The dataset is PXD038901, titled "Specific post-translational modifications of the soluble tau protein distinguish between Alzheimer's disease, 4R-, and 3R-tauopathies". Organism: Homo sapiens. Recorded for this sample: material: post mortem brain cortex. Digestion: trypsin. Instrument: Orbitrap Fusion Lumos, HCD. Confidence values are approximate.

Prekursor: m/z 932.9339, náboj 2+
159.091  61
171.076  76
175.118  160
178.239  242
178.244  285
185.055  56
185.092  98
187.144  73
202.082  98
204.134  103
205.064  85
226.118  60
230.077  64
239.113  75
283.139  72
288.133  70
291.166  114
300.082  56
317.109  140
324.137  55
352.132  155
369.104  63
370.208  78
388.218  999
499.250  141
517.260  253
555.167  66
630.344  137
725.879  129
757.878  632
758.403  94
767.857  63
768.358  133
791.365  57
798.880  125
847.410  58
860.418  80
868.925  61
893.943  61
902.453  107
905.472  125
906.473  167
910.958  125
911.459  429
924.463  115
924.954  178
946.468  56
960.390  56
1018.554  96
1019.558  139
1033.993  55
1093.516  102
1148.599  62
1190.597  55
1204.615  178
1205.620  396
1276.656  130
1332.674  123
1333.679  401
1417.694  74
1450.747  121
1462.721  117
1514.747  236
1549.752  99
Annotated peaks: [(185.06, "b2-NH3"), (202.08, "b2"), (204.13, "y2"), (291.17, "y3"), (300.08, "b3-NH3"), (317.11, "b3"), (370.21, "y4-H2O"), (388.22, "y4"), (499.25, "y5-H2O"), (517.26, "y5"), (630.34, "y6"), (758.40, "y7"), (905.47, "y8"), (960.39, "b10"), (1018.55, "y9"), (1204.62, "y11"), (1332.67, "y13")]
Top candidate: SNDSEGAGELFQLEPSGK - 99%
Formula: C78H121N21O32
Calculated monoisotopic mass: 1863.8487 Da
Intensity explained: 31%
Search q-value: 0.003
From protein: Asparaginyl-tRNA synthetase (NARS2, Q96I59)
Taxon: Homo sapiens